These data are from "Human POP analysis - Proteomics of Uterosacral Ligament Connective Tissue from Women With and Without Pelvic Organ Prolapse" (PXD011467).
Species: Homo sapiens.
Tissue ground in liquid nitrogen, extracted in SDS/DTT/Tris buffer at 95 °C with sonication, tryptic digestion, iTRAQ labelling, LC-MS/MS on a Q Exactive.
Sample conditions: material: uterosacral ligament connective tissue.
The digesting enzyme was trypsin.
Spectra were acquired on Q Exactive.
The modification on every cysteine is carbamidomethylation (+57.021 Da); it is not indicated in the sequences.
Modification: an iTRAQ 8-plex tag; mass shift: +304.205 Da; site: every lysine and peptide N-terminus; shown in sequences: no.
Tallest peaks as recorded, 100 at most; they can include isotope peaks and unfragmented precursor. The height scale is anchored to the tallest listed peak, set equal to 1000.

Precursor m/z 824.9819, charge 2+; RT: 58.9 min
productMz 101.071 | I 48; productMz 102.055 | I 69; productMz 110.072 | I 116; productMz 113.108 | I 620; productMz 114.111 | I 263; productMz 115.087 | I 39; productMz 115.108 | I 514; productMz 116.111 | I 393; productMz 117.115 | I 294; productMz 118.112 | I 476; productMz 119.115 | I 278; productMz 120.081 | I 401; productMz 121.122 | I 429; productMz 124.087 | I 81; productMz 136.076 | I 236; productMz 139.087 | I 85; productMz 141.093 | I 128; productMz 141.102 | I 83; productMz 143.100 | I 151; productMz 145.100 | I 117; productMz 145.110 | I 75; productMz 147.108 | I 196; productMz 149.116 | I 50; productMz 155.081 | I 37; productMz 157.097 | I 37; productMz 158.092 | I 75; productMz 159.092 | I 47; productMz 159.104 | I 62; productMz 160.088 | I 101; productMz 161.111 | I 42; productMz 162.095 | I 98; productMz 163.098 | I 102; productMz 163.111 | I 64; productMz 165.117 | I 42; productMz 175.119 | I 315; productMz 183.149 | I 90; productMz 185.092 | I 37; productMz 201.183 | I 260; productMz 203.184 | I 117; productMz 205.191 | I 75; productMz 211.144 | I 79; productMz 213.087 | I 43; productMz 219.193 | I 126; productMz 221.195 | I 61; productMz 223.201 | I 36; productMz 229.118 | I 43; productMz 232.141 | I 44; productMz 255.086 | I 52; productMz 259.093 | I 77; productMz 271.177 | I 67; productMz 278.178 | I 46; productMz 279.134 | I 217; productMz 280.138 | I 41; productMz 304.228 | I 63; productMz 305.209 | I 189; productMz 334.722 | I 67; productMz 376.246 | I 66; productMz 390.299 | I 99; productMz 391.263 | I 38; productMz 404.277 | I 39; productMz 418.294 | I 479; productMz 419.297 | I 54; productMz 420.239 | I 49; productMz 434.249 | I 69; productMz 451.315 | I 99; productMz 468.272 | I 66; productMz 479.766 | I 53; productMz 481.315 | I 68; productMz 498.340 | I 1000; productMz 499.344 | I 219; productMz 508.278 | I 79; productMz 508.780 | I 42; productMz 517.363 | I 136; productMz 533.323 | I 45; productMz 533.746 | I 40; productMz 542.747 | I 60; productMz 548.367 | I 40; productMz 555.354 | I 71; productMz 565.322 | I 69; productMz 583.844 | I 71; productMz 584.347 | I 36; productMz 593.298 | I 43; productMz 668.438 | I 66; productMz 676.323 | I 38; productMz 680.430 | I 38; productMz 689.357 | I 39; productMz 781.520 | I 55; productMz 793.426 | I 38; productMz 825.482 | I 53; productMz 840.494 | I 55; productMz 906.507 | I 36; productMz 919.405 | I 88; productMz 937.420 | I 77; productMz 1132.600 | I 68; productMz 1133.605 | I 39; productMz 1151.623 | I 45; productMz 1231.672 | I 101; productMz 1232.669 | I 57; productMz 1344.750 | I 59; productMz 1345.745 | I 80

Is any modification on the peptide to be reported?
None to report.

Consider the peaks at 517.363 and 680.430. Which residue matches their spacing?
gap=163.067; residue=tyrosine (Y); residue mass=163.063

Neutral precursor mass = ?
The calculation (m/z − 1.00728) × 2 returns 1647.949 Da.

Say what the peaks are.
175.119 y1 +R; 498.340 y4 +PIL; 840.494 y8; 1132.600 y10 +YE; 1231.672 y11 +V; 418.294 b1 +I; 517.363 b2 +V; 680.430 b3 +Y; 1151.623 b8; 158.092 y1-NH3; 271.177 y2-NH3; 481.315 y4-NH3; 390.299 a1; 102.055 imm. E; 136.076 imm. Y; 113.108 tag reporter; 114.111 tag reporter; 115.108 tag reporter; 116.111 tag reporter; 117.115 tag reporter; 118.112 tag reporter; 119.115 tag reporter; 121.122 tag reporter; 419.297 b1 isotope; 499.344 y4 isotope; 1133.605 y10 isotope; 1232.669 y11 isotope

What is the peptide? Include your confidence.
IVYEGGIDPILR 0.99

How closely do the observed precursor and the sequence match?
Error -0.6 ppm vs. calculated m/z 824.9824.

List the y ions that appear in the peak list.
y1, y4, y8, y10 and y11.